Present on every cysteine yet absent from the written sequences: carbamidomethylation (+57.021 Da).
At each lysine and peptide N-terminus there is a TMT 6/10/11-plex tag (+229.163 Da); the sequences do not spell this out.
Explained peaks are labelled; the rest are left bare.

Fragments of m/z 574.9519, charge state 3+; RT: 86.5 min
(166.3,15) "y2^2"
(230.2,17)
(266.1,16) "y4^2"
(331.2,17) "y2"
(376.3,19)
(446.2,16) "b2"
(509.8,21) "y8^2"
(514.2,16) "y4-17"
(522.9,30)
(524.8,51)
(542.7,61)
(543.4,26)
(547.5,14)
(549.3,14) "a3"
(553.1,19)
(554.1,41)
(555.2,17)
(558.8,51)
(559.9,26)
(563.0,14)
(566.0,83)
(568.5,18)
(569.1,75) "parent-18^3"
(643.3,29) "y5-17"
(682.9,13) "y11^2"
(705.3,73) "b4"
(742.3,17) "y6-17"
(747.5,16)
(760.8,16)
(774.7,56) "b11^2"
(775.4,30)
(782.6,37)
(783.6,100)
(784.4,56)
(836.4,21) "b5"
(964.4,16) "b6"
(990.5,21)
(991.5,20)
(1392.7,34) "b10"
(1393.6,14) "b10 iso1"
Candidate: ESMQMQVEAERR (confidence 99%)
Formula: C66[13C]4H120N21[15N]O24S2; Cleavages seen: 8 of 11; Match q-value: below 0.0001; Protein match: Stomatin-like protein 2, mitochondrial (Stoml2, Q4FZT0); Protein positions: 188-199; Neutral mass: 1721.834 Da

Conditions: The sample derives from Rattus norvegicus. Conditions of this sample: strain: Han Wistar (RjHan:WI); time: 12 weeks on diet; diet: CDAA and CSAA animals mixed in one TMT plex. Peptides were produced with trypsin as the protease. Data were collected with CID fragmentation on Orbitrap Fusion Lumos. Low-resolution MS/MS; allow 0.5 m/z on fragment masses.